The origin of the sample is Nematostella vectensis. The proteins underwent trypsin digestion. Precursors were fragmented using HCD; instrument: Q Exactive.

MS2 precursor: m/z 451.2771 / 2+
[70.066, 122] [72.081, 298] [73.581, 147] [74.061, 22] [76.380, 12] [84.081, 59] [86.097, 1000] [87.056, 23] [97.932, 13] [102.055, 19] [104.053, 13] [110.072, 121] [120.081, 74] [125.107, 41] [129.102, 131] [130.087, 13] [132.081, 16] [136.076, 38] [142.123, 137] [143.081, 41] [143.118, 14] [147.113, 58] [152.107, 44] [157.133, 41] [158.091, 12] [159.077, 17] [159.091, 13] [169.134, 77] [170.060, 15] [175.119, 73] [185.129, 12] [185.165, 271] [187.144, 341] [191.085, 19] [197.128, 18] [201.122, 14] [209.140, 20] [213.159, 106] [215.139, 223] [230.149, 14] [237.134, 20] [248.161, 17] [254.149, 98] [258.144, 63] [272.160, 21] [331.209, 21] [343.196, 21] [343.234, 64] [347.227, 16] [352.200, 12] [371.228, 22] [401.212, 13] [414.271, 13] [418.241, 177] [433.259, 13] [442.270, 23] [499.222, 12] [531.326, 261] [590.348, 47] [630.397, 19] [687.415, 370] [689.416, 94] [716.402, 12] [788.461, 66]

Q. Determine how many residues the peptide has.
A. 9 residues long.

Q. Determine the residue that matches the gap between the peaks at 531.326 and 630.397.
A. Delta = 99.071; match: valine (V) (residue mass 99.068).

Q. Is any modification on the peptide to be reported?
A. Nope.

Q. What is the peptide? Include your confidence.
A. {"LTGVISGVR": "99%"}

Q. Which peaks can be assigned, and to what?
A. y1+ 175.119, y3+ 331.209, y4+ 418.241, y5+ 531.326, y6+ 630.397, y7+ 687.415, y8+ 788.461, b2+ 215.139, b3+ 272.160, b4+ 371.228, y1-NH3+ 158.091, y4-NH3+ 401.212, b2-H2O+ 197.128, b3-H2O+ 254.149, a2+ 187.144, a4+ 343.234, precursor-H2O++ 442.270, int TG 159.077, int VI-CO 185.165, int IS 201.122, int VI 213.159, int TGV 258.144, Imm-V 72.081, Imm-T 74.061, Imm-L/I 86.097

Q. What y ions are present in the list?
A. y1, y3, y4, y5, y6, y7 and y8.